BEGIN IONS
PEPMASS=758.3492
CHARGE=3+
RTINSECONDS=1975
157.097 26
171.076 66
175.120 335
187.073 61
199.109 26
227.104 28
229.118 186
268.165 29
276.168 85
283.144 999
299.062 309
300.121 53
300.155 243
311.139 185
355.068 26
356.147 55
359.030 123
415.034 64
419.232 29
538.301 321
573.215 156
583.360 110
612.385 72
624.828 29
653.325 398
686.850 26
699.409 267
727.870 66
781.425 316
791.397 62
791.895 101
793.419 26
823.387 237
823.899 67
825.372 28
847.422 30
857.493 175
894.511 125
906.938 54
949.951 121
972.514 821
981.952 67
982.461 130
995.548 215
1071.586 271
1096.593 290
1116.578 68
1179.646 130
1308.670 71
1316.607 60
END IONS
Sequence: FYSTESGEEM(+15.99)TTLKDYVTR, probability 99%
Modifications: oxidation on M10 | Formula: C98H149N23O37S | Calculated mass: 2272.0205 Da | Mass error: +2.3 ppm | Cleavages seen: 11 of 18 | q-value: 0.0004 | Protein match: Heat shock protein 83-1 (LMXM_32_0312, E9B3L2) | Species: Leishmania mexicana | Observed mass: 2272.026 Da | Order not fixed by the main ion series: F1-Y2, S3-E5, S6-E8, E9-M10, Y16-V17
Peaks accounted for: 175.120 (y1); 276.168 (y2); 538.301 (y4); 653.325 (y5); 781.425 (y6); 894.511 (y7); 995.548 (y8); 1096.593 (y9); 686.850 (y11++); 823.387 (y14++); 981.952 (y17++); 311.139 (b2); 1179.646 (y10-CH4SO); 791.397 (y14-CH4SO++); 949.951 (y17-CH4SO++); 283.144 (a2); 187.073 (int(GE)); 791.895 (y14-CH4SO++ isotope); 982.461 (y17++ isotope)

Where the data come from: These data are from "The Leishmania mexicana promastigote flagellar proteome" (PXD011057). Sample origin: Leishmania mexicana MHOM/GT/2001/U1103. Sample details: run type: fraction series; time: promastigote stage; material: deflagellated cell bodies; extract: detergent-soluble (1% octylglucoside supernatant); fraction: gel slice 3. The protein sample was treated with trypsin for digestion. MS used: Q Exactive.